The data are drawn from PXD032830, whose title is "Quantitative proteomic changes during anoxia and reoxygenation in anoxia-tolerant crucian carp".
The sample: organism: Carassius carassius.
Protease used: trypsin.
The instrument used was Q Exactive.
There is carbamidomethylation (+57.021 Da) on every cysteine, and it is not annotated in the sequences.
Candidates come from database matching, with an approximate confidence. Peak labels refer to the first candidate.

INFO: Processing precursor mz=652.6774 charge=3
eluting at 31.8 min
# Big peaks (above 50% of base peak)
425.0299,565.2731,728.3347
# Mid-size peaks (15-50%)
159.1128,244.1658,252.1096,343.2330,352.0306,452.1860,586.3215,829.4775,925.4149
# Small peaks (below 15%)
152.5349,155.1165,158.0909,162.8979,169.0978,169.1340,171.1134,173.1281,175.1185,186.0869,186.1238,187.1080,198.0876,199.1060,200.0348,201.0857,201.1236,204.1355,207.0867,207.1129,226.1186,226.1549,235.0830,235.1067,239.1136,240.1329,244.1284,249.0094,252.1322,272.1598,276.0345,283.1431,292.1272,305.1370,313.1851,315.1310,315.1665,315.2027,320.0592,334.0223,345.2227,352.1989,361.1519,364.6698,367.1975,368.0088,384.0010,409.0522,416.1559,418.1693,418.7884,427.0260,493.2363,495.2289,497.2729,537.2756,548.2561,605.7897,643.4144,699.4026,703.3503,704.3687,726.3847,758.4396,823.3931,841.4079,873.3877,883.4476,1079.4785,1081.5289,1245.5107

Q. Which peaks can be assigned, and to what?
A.
226.15	y2-H2O
235.08	b2-NH3
244.17	y2
252.11	b2
272.16	internal-SAI
283.14	b5^2+
305.14	b3-H2O
315.13	internal-NAE
315.17	internal-ADK
315.20	y3
364.67	b6^2+
452.19	b4
537.28	a5
565.27	b5
643.41	y6
728.33	b6
758.44	y7
829.48	y8
925.41	b8-H2O

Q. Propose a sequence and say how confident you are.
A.
1) HNAELYQSAIADKTVAPK: 99%

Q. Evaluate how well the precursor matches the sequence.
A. m/z calculated: 652.6777. Resulting error: -0.4 ppm.

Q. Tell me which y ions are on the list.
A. y2, y3, y6, y7 and y8.

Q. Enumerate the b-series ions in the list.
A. b2, b4, b5 and b6.

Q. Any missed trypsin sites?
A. The sequence shows 1: after K13.